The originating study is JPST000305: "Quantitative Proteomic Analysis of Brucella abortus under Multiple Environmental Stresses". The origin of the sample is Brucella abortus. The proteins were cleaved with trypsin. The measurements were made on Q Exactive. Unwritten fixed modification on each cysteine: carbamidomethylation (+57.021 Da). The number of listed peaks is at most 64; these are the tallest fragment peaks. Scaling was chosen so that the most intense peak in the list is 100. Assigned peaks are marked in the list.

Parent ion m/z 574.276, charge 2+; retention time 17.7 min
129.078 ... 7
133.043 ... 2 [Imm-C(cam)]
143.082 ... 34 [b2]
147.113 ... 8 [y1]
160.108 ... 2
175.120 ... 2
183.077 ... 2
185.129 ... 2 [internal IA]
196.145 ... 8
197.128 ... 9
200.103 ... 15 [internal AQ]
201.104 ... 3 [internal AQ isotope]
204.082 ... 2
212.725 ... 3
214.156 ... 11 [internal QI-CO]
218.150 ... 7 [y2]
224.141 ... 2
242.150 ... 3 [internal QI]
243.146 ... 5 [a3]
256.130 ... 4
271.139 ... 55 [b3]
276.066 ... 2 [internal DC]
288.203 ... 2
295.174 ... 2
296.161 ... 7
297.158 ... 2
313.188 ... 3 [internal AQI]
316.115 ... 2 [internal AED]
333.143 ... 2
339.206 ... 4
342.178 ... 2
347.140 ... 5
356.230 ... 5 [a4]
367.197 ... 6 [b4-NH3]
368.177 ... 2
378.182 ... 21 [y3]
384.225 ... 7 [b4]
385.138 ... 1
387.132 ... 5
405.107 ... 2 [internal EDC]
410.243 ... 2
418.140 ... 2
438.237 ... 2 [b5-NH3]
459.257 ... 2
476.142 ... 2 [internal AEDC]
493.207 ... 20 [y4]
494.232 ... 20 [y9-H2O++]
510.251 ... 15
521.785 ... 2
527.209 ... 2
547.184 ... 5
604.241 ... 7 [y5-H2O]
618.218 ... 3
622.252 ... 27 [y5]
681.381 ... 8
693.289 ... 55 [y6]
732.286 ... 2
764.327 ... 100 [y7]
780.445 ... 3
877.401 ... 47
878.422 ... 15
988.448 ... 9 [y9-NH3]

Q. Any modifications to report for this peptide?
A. No, none.

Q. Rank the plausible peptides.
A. AAQIAAEDCAK (prob. 99%)

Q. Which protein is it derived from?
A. Small ribosomal subunit protein uS11 (rpsK, Q57CT1), residues 62 to 72.

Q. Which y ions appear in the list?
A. y1, y2, y3, y4, y5, y6 and y7.

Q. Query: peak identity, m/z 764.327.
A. It is y7 at m/z 764.327: the last 7 residues (AAEDCAK), charge 1+.

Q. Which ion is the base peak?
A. m/z 764.327: y7, the last 7 residues (AAEDCAK), charge 1+.